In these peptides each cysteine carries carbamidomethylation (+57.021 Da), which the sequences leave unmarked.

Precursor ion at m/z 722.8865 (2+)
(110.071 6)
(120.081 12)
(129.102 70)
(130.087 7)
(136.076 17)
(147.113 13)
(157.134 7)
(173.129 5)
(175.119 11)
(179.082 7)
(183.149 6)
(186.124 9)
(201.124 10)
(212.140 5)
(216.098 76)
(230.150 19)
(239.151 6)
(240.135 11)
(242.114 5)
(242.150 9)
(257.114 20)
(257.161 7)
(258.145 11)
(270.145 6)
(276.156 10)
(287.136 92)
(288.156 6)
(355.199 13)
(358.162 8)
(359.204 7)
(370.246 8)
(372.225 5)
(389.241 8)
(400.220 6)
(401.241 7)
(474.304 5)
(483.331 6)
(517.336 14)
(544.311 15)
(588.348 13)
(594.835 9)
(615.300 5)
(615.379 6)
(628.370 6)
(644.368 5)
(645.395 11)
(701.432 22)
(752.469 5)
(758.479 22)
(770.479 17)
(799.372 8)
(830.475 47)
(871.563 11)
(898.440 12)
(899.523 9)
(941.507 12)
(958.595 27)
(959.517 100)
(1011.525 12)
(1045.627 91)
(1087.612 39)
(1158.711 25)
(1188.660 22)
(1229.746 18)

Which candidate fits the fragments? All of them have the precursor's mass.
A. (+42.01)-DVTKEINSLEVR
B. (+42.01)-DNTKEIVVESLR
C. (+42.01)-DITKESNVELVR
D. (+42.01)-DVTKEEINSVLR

Option D.

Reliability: high
Fragment matches:
175.12,y1
474.30,y4
588.35,y5
701.43,y6
830.48,y7
959.52,y8
1087.61,y9
544.31,y9 2+
1188.66,y10
594.84,y10 2+
644.37,y11 2+
257.11,b2
358.16,b3
615.30,b5
370.25,y3-NH3
941.51,y8-H2O